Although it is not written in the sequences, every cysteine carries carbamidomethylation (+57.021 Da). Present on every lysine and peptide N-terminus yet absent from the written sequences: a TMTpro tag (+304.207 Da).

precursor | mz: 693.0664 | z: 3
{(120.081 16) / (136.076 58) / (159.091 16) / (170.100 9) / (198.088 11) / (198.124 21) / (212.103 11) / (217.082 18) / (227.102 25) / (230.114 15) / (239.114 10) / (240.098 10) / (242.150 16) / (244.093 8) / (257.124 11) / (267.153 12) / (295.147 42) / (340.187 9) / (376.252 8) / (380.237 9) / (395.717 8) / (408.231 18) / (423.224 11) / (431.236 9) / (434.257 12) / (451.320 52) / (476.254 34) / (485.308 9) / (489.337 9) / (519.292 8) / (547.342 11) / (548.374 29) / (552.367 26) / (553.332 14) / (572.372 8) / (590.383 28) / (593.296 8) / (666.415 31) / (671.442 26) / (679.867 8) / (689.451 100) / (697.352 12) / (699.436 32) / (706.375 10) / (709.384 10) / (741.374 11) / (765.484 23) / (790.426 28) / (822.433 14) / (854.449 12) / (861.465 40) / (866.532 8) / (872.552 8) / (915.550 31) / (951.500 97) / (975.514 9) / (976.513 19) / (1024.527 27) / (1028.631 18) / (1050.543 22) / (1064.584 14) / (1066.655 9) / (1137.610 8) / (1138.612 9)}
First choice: EIQDAYLQLFTK
Assignment confidence: 0.99
Matched intensity: 28%; Cleavages seen: 9 of 11; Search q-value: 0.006; Species: Mus musculus; Order taken from the database: Q3-D4, Q8-L9
Fragment matches: 451.320 y1 | 552.367 y2 | 699.436 y3 | 434.257 b1 | 547.342 b2 | 790.426 b4 | 861.465 b5 | 1024.527 b6 | 1137.610 b7 | 476.254 internal AYLQ | 120.081 immonium F | 136.076 immonium Y | 1138.612 b7 isotope

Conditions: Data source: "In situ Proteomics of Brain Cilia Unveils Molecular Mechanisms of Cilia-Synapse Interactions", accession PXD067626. Organism: Mus musculus. Experimental condition: extract: streptavidin-enriched biotinylated proteins; fraction: fraction 8. The protease here was trypsin. Ions fragmented via HCD.